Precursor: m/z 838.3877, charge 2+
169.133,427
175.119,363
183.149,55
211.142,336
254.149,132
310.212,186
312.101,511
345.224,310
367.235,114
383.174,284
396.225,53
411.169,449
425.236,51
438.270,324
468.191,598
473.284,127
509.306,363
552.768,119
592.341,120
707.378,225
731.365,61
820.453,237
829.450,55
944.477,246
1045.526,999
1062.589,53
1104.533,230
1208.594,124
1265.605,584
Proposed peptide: C(pyrocam)APVGYTDDQLQAVR
Match probability: 0.75
Also possible: none of these - 0.25
Precursor neutral mass: 1674.761 Da
Peak labels:
169.133,427 ?
175.119,363 y1
183.149,55 ?
211.142,336 ?
254.149,132 int(PVG)
310.212,186 ?
312.101,511 b3
345.224,310 y3
367.235,114 ?
383.174,284 a4
396.225,53 ?
411.169,449 b4
425.236,51 ?
438.270,324 ?
468.191,598 b5
473.284,127 y4
509.306,363 ?
552.768,119 ?
592.341,120 ?
707.378,225 ?
731.365,61 y13++
820.453,237 ?
829.450,55 y7
944.477,246 y8
1045.526,999 y9
1062.589,53 ?
1104.533,230 ?
1208.594,124 y10
1265.605,584 y11

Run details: Species of origin: Pseudomonas putida KT2440. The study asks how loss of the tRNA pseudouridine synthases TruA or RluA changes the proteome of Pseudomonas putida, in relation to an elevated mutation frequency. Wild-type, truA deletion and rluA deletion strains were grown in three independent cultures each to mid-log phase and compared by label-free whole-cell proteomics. Enzyme: trypsin. The mass spectrometer used for acquisition was LTQ Orbitrap XL.